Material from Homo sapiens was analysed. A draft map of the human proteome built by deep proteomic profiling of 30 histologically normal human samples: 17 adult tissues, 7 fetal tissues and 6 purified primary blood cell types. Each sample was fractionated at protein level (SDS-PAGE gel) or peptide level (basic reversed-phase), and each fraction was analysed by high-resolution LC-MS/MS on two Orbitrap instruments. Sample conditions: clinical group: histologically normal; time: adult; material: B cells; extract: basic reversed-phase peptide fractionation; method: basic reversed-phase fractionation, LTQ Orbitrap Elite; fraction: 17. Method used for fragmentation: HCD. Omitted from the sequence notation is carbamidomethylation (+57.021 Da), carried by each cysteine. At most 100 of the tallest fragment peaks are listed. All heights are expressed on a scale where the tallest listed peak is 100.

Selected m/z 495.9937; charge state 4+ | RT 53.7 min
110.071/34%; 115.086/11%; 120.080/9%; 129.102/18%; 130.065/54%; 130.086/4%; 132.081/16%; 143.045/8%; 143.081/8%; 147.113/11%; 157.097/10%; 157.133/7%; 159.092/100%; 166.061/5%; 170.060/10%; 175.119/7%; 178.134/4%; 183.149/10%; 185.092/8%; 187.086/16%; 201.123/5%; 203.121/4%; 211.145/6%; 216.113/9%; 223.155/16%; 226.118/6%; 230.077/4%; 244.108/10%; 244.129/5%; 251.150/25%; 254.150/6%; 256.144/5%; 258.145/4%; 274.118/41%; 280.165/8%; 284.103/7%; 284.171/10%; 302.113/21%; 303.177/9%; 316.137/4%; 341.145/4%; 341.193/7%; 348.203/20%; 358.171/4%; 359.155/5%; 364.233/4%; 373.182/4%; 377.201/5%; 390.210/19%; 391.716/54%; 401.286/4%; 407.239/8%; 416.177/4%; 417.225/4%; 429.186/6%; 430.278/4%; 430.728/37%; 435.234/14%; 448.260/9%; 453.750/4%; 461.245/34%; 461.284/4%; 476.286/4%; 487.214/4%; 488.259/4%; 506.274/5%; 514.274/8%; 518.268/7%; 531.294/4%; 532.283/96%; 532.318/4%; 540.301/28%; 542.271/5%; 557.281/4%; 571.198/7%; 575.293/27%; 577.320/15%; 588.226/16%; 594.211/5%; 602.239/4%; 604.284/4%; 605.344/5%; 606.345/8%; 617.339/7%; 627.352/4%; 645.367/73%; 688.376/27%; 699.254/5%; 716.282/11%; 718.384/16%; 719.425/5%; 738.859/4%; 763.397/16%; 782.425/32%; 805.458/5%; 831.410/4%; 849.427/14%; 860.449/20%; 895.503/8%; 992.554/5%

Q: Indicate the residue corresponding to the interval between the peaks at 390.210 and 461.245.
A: Observed difference: 71.035. Matching residue: alanine (A). Residue mass: 71.037.

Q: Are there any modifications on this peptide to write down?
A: Negative.

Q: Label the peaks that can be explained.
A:
y1 +R 175.119
y3 +AG 303.177
y4 +S 390.210
y5 +A 461.245
y6 +A 532.283
y7 +I 645.367
y8 +H 782.425
y8^2 391.716
y9 +L 895.503
y9^2 448.260
y10 +P 992.554
y11^2 +S 540.301
b2 +ND 230.077
b3 +K 358.171
b5 +DD 588.226
b7 +AG 716.282
y4-17 373.182
y6-18 514.274
y7-18 627.352
y11-18^2 531.294
b3-17 341.145
b5-17 571.198
b7-17 699.254
int(AA-28) 115.086
int(AA) 143.081
int(SP-28) 157.097
int(PL-28) 183.149
int(SP) 185.092
int(PL) 211.145
int(GW-28) 216.113
int(LH-28) 223.155
int(GW) 244.108
int(DK) 244.129
int(LH) 251.150
int(WS) 274.118
int(PLH) 348.203
int(DKD) 359.155
int(LHI) 364.233
int(SPLH) 435.234
int(PLHI) 461.284
imm. H 110.071
imm. W 159.092

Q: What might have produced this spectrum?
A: NDKDDAGWSPLHIAASAGR
Estimated confidence: 99%
Runners-up: none found

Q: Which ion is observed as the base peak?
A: m/z 159.092 is due to imm. W, that is, the immonium ion of tryptophan.

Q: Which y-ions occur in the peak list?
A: y1, y3, y4, y5, y6, y7, y8, y9, y10 and y11.

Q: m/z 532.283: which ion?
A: That peak, m/z 532.283, is y6: the last 6 residues (AASAGR), charge 1+.